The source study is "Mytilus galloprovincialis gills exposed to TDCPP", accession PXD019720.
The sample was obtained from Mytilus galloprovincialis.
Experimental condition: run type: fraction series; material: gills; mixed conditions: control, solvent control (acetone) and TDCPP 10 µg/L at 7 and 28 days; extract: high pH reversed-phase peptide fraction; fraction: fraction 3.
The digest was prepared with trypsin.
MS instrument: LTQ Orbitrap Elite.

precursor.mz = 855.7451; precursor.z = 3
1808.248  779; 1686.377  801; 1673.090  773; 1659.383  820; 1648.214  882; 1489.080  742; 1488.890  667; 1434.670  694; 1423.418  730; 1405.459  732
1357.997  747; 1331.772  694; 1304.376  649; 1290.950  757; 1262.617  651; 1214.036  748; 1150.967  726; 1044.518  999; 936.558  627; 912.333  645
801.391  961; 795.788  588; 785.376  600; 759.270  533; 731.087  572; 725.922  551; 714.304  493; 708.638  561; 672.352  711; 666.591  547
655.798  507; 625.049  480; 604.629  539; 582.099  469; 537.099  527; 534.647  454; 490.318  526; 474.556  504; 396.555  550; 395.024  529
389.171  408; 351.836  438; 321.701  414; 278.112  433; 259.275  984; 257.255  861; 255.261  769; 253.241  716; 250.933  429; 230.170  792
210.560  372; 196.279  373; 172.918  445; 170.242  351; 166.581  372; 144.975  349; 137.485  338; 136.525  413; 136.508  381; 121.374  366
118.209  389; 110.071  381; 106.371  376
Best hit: (+229.16)-QGQEEM(+15.99)TGISSQYDFENK(+229.16)
Estimated probability: 60%
Could also be: something unlisted (40%)
Annotation: 230.170 cleaved tag, 490.318 y(2), 672.352 b(4), 801.391 b(5), 1044.518 y(6)